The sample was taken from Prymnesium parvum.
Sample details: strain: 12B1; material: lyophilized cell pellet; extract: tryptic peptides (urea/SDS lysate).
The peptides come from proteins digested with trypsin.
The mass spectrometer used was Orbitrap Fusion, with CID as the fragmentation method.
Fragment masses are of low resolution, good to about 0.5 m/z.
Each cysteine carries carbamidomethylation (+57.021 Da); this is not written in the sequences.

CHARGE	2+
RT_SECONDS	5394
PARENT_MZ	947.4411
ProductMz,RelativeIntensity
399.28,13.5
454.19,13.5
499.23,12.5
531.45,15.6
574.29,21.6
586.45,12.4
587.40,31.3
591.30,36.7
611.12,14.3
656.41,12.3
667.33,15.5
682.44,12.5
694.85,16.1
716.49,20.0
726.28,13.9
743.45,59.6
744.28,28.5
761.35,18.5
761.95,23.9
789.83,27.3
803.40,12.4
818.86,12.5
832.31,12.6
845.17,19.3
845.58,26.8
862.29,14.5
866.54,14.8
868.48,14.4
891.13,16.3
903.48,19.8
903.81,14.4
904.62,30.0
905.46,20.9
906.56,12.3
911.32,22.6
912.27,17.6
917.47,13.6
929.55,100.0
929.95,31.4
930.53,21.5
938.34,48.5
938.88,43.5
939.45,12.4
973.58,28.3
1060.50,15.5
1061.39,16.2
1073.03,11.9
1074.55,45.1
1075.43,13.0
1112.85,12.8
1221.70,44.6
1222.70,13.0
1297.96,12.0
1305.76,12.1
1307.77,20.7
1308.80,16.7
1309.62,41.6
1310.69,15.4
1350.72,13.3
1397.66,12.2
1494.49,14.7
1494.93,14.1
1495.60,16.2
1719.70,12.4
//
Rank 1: LGNDGSEFTQEEADLIR (high, 99%)
Modified residues: none; Formula: C79H124N22O32; Monoisotopic mass: 1892.8752 Da; Matched intensity: 30%; Backbone bonds with an ion: 10 of 16; Taxon: Prymnesium parvum; Stretches of unproven order: G2-D4, G5-S6, A13-I16
Peaks accounted for:
y5 587.40
b7-NH3 656.41
y6 716.49
b8-NH3 803.40
y7 845.58
y16 2+ 891.13
b9-H2O 903.48
parent-H2O 2+ 938.34
y8 973.58
y9 1074.55
y9 isotope 1075.43
y10 1221.70
y10 isotope 1222.70
b12 1307.77
b12 isotope 1308.80
y11 1350.72
y13 1494.93
b16 1719.70